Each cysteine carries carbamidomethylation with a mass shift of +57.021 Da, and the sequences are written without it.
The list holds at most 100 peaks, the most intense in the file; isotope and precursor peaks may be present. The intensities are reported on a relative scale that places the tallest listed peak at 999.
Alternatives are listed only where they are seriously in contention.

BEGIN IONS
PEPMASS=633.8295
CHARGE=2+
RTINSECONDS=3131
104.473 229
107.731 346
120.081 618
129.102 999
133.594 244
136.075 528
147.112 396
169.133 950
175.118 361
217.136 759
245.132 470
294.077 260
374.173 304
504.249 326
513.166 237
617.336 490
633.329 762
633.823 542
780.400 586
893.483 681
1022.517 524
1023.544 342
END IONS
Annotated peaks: imm(Y) 136.08 | y1 175.12 | a2 217.14 | b2 245.13 | b3 374.17 | y4 504.25 | y5 617.34 | parent²⁺ 633.82 | y6 780.40 | y7 893.48 | y8 1022.52
Shortlist:
  LMELYLSQNR (confidence 99%)
Modifications: none
Formula: C55H91N15O17S
Error: +0.5 ppm
Explained intensity: 51%
Cleavages seen: 6 of 9
Protein: Nephrocystin 3-like N-terminal domain-containing protein (ASPBRDRAFT_211648, A0A1L9U3L0)
Residues: 1132-1141
Observed mass: 1265.644 Da
Stretches of unproven order: L1-M2, S7-N9

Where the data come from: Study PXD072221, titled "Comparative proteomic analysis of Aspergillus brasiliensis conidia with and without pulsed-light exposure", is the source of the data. Sample origin: Aspergillus brasiliensis CBS 101740. Experimental condition: strain: CBS 101740; material: conidia; treatment: pulsed light; dose: 1.24 J/cm2. The proteins had been digested by trypsin. The mass spectrometer used for acquisition was Q Exactive HF.